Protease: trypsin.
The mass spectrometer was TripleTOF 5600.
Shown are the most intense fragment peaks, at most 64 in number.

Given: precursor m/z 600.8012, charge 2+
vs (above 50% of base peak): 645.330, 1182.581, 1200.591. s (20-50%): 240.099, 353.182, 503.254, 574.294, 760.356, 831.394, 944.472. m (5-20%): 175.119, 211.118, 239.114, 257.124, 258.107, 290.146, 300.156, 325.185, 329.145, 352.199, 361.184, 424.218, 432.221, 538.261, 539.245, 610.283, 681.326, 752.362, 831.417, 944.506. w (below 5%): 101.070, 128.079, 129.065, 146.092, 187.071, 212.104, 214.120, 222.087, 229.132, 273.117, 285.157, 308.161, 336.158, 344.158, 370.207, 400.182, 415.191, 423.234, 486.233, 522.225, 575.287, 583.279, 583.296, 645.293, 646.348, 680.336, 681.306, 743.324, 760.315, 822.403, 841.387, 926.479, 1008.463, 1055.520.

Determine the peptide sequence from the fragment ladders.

The precursor, m/z 600.8012 with charge state 2+, has neutral mass 1199.588 Da.

Beginning at water plus a proton (19.018), read the y ions from the C-terminus:
y1 175.119: +156.101 = R
y2 290.146: +115.027 = D
y3 361.184: +71.038 = A
y4 432.221: +71.037 = A
y5 503.254: +71.033 = A
y6 574.294: +71.040 = A
y7 645.330: +71.036 = A
y8 760.356: +115.026 = D
y9 831.394: +71.038 = A
y10 944.472: +113.078 = L/I
How far from the last y ion to MH+? 256.12 = a gap consistent with Q + Q

The b-ion series, read from the N-terminus, with a start of 1.007 (one proton):
b2 257.124: +256.117 = a gap consistent with Q + Q
b3 370.207: +113.083 = L/I

The steps fix (256.117 Da)LADAAAAADR, where a mass stands for residues that they leave open. Read L as L or I.

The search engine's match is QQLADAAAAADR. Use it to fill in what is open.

256.117 Da is QQ, whose residues add up to 256.117.
The whole peptide comes to 1199.589 Da, against 1199.588 measured.

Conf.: 99%
Assigned peaks: [(175.12, "y1"), (290.15, "y2"), (361.18, "y3"), (432.22, "y4"), (503.25, "y5"), (574.29, "y6"), (645.33, "y7"), (760.36, "y8"), (831.39, "y9"), (944.47, "y10"), (257.12, "b2"), (370.21, "b3"), (273.12, "y2-NH3"), (344.16, "y3-NH3"), (415.19, "y4-NH3"), (486.23, "y5-NH3"), (743.32, "y8-NH3"), (926.48, "y10-H2O"), (1055.52, "y11-NH3"), (239.11, "b2-H2O"), (240.10, "b2-NH3"), (352.20, "b3-H2O"), (353.18, "b3-NH3"), (423.23, "b4-H2O"), (424.22, "b4-NH3"), (538.26, "b5-H2O"), (539.25, "b5-NH3"), (610.28, "b6-NH3"), (680.34, "b7-H2O"), (681.33, "b7-NH3"), (752.36, "b8-NH3"), (822.40, "b9-H2O"), (1008.46, "b11-H2O"), (101.07, "a1"), (229.13, "a2"), (1200.59, "p"), (187.07, "int. AD"), (214.12, "int. AAA"), (258.11, "int. ADA"), (285.16, "int. AAAA"), (300.16, "int. LAD"), (329.15, "int. ADAA")]